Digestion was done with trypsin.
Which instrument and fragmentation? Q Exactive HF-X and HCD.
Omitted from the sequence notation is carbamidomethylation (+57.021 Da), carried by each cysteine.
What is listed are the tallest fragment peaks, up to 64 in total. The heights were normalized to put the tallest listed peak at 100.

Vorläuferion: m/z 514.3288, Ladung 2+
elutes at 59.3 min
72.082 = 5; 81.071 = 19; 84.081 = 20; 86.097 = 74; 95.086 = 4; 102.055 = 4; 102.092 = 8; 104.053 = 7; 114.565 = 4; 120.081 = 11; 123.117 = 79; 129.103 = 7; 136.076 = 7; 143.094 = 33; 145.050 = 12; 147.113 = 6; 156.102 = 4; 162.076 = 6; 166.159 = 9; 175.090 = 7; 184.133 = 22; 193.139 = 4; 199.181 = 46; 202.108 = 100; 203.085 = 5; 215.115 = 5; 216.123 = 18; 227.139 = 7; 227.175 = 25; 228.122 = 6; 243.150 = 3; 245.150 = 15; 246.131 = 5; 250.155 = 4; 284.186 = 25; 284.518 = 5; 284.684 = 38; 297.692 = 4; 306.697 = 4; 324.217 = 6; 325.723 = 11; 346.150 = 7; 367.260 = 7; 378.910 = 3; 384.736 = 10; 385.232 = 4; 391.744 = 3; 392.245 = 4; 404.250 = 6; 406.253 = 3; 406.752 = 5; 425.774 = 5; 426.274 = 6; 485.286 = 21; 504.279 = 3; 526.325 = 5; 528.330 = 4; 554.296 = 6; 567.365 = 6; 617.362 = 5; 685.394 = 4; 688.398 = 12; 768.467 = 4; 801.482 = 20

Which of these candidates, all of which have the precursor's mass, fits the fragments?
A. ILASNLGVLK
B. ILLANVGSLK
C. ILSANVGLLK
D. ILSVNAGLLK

ILLANVGSLK, choice B.

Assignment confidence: 99%
Fragment annotation:
72.082  imm(V)
84.081  imm(K-NH3)
86.097  imm(L/I)
129.103  y1-H2O
147.113  y1
199.181  a2
227.175  b2
404.250  y4
617.362  y6
688.398  y7
768.467  b8
801.482  y8